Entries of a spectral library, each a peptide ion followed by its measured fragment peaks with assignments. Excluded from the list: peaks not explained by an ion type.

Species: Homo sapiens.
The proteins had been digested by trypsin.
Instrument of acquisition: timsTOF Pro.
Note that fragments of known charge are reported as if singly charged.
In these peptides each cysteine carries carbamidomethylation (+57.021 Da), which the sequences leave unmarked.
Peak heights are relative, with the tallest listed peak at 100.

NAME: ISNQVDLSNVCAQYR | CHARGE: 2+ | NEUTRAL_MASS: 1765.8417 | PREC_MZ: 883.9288
297.157 -> 10 b3-H2O
425.212 -> 12 b4-H2O
429.206 -> 23 SNQV internal
443.229 -> 15 b4
457.202 -> 9 NQVD internal
466.238 -> 18 y3
537.276 -> 25 y4
542.291 -> 26 b5
657.314 -> 22 b6
697.312 -> 82 y5
796.375 -> 28 y6
910.417 -> 50 y7
997.455 -> 89 y8
1110.550 -> 29 y9
1225.567 -> 40 y10
1324.647 -> 14 y11
1766.848 -> 100 precursor
Probability: 0.99